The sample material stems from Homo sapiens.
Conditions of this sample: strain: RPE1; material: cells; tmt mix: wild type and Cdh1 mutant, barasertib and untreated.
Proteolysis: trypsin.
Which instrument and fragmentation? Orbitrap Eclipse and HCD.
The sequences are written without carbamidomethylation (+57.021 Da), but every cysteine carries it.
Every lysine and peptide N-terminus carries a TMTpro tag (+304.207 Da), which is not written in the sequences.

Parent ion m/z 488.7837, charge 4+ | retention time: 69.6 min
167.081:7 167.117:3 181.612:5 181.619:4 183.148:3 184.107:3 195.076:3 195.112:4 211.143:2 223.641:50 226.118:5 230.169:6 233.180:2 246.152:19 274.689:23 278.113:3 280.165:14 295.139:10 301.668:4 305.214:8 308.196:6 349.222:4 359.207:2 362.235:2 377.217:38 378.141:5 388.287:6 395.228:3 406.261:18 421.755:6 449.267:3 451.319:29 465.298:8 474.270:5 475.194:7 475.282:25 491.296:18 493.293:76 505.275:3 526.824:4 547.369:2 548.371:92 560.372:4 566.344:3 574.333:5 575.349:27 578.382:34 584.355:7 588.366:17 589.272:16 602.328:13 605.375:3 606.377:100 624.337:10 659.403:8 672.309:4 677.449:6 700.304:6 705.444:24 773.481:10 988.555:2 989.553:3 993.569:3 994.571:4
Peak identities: 451.319 [y1] | 548.371 [y2] | 274.689 [y2^2+] | 773.481 [y4] | 624.337 [y8^2+] | 406.261 [b1] | 493.293 [b2] | 606.377 [b3] | 705.444 [b4] | 659.403 [y3-NH3] | 421.755 [y5-H3PO4^2+] | 526.824 [y7-H3PO4^2+] | 575.349 [y8-H3PO4^2+] | 475.282 [b2-H2O] | 588.366 [b3-H2O] | 465.298 [a2] | 578.382 [a3] | 677.449 [a4] | 167.117 [internal PP-CO] | 183.148 [internal PL-CO] | 195.112 [internal PP] | 211.143 [internal PL] | 226.118 [internal PQ] | 308.196 [internal PPL] | 378.141 [internal PLS[Phospho]] | 475.194 [internal PPLS[Phospho]] | 700.304 [internal PPLS[Phospho]PQ] | 305.214 [tag ion]
Peptide matches:
  TSLVPPLS[Phospho]PQPK, 99%
Modifications: phosphorylation on S8; Calculated mass: 1951.1041 Da; Precursor mass error: +0.8 ppm; Backbone bonds with an ion: 7 of 11; Protein's organism: Homo sapiens; Precursor neutral mass: 1951.106 Da; Order taken from the database: P5-S8, P9-Q10